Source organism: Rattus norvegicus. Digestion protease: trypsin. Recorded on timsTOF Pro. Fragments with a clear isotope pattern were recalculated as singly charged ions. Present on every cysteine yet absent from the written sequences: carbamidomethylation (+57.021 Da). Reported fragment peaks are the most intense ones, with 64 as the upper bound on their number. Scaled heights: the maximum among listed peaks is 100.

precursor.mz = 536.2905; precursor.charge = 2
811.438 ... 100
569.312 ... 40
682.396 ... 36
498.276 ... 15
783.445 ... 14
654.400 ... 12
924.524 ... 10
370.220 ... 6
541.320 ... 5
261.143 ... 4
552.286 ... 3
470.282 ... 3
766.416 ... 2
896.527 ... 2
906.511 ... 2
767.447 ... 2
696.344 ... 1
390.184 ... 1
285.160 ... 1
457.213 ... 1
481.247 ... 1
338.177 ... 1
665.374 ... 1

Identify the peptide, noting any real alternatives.
RNVQALEIE
Reliability: almost certain, 99%

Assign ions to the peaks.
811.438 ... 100 [b7]
569.312 ... 40 [b5]
682.396 ... 36 [b6]
498.276 ... 15 [b4]
783.445 ... 14 [a7]
654.400 ... 12 [a6]
924.524 ... 10 [b8]
370.220 ... 6 [b3]
541.320 ... 5 [a5]
261.143 ... 4 [y2]
552.286 ... 3 [b5-17]
470.282 ... 3 [a4]
766.416 ... 2 [n/a]
896.527 ... 2 [a8]
906.511 ... 2 [b8-18]
767.447 ... 2 [n/a]
696.344 ... 1 [n/a]
390.184 ... 1 [y3]
285.160 ... 1 [b5^2]
457.213 ... 1 [n/a]
481.247 ... 1 [b4-17]
338.177 ... 1 [n/a]
665.374 ... 1 [b6-17]

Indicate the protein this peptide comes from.
Keratin, type I cytoskeletal 10 (KRT10, P13645, Homo sapiens), residues 370 to 378.

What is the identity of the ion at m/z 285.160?
m/z 285.160 corresponds to b5^2, i.e. the first 5 residues (RNVQA), charge 2+.